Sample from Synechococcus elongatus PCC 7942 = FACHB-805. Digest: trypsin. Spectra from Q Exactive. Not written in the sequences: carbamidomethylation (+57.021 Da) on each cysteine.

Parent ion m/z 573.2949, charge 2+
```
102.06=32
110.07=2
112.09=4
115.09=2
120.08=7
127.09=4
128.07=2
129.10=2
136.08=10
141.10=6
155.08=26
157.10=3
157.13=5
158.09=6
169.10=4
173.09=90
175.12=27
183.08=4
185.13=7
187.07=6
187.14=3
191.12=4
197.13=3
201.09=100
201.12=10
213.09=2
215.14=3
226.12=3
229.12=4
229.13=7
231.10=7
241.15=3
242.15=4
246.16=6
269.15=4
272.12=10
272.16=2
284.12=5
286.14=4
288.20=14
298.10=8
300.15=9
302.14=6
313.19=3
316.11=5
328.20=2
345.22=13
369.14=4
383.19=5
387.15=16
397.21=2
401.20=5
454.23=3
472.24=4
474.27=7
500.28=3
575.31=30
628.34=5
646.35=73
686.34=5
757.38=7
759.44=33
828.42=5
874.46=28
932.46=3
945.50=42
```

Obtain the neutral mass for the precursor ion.
Using (m/z − 1.00728) × 2, the mass is 1144.575 Da.

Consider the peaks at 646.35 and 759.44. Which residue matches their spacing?
The gap equals 113.09 and corresponds to leucine or isoleucine (L/I), which has a residue mass of 113.08.

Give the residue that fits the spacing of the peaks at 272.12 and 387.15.
Observed 115.03, residue mass 115.03, matched to aspartate (D).

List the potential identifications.
AEADIATEVAR
Est. probability: 0.99

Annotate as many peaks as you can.
mz,ion
175.12,y1
246.16,y2
345.22,y3
474.27,y4
575.31,y5
646.35,y6
759.44,y7
874.46,y8
945.50,y9
201.09,b2
272.12,b3
387.15,b4
158.09,y1-NH3
229.13,y2-NH3
328.20,y3-NH3
628.34,y6-H2O
183.08,b2-H2O
369.14,b4-H2O
173.09,a2
157.13,int. IA-CO
185.13,int. IA
187.07,int. AD
201.12,int. DI-CO
213.09,int. TE-H2O
229.12,int. DI
231.10,int. TE
284.12,int. ATE-H2O
298.10,int. EAD-H2O
300.15,int. ADI
302.14,int. ATE
316.11,int. EAD
401.20,int. DIAT
102.06,Imm-E
112.09,Imm-R-NH3

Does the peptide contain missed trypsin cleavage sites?
Zero missed sites.

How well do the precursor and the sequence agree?
theoretical_mz=573.2935; error=+2.5 ppm.

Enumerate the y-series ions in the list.
y1, y2, y3, y4, y5, y6, y7, y8 and y9.